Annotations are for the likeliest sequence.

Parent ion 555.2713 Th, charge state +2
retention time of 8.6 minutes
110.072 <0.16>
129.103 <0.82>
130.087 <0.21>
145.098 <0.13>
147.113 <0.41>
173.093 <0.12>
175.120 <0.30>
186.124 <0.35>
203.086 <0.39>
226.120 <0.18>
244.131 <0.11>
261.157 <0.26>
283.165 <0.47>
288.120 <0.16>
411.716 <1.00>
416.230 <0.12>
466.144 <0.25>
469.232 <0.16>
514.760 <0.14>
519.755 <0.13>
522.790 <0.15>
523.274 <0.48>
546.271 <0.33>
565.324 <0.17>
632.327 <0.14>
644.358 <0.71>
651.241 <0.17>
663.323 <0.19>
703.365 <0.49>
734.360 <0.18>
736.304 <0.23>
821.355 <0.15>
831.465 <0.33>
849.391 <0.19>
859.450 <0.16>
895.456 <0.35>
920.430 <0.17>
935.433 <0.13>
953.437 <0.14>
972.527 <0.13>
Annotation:
129.103	y1-H2O
130.087	y1-NH3
147.113	y1
244.131	y2-NH3
261.157	y2
416.230	y7²⁺
523.274	prec-CH4SO²⁺
546.271	prec-H2O²⁺
632.327	y5
703.365	y6
736.304	b6
831.465	y7
849.391	b7
Sequences that fit:
#1 M[Oxidation]MKAEELNK (50%)
#2 MM[Oxidation]KAEELNK (45%)
Too few site-determining ions to place the modification firmly.
Source protein: H(2)/formate:CoB-CoM heterodisulfide,ferredoxin reductase subunit C2 (hdrC2, Q6LYD7)
Observed mass: 1108.528 Da

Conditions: The study's record names Nitratidesulfovibrio vulgaris str. Hildenborough and Methanococcus maripaludis S2. Sample conditions: material: whole cells; medium: CCMA medium, anaerobic, 37 °C; time: stationary phase. Protease for the digest: trypsin. Acquisition details: instrument Orbitrap Exploris 480, fragmentation HCD.